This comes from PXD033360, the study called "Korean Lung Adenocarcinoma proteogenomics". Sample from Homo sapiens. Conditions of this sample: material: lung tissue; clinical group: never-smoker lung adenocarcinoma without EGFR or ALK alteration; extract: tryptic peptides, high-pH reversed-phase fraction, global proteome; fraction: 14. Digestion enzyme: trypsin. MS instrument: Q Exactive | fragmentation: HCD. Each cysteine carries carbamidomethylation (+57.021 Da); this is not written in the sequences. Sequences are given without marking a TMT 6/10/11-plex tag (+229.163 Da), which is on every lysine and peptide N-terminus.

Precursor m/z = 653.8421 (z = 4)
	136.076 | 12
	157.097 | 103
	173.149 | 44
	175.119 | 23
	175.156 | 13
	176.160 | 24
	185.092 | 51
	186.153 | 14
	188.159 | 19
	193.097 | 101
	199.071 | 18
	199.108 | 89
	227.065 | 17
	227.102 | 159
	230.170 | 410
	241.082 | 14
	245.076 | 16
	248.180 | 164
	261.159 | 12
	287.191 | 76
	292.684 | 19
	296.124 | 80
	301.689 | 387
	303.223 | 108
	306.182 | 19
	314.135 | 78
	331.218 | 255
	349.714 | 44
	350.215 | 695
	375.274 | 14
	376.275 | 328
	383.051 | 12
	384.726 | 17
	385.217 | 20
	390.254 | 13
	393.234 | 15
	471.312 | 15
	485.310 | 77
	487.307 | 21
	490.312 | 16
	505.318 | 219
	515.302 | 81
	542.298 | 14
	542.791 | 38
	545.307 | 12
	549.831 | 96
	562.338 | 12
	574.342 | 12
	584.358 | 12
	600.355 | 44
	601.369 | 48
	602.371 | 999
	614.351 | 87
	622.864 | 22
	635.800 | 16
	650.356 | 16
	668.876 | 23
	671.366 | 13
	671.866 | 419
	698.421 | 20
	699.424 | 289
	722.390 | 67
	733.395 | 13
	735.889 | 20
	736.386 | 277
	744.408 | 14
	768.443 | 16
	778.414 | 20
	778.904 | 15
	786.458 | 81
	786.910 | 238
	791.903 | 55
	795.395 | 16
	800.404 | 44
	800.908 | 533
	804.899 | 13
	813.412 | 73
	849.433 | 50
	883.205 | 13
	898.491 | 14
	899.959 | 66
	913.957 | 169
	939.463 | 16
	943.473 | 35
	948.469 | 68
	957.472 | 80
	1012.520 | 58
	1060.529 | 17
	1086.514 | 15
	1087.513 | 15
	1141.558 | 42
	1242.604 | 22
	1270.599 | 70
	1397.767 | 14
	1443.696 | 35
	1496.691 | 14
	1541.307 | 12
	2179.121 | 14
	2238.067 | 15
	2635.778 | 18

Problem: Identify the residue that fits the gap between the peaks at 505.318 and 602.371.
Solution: The interval measures 97.053 and matches proline (P), residue mass 97.053.

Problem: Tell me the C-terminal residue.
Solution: Lysine [K].

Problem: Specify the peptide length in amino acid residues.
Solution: 17 residues.

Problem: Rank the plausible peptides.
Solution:
1. TPSPKEEDEEPESPPEK [confident]

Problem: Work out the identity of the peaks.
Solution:
mz,ion
376.275,y1
505.318,y2
602.371,y3
301.689,y3^2
699.424,y4
350.215,y4^2
786.458,y5
331.218,b1
515.302,b3
485.310,b5^2
549.831,b6^2
614.351,b7^2
671.866,b8^2
736.386,b9^2
800.908,b10^2
849.433,b11^2
913.957,b12^2
957.472,b13^2
584.358,y3-18
292.684,y3-18^2
768.443,y5-18
384.726,y5-18^2
385.217,y5-17^2
1496.691,y11-18
791.903,b10-18^2
948.469,b13-18^2
303.223,a1
487.307,a3
157.097,internal PS-28
185.092,internal PS
199.108,internal EP-28
227.065,internal ED-18
227.102,internal EP
245.076,internal ED
296.124,internal PES-18
314.135,internal PES
230.170,cleaved tag

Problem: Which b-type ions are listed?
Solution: b1, b3, b5, b6, b7, b8, b9, b10, b11, b12 and b13.

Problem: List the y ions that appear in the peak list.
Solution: y1, y2, y3, y4 and y5.

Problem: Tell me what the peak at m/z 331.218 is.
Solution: m/z 331.218 is assigned as b1, that is, the first residue (T), charge 1+.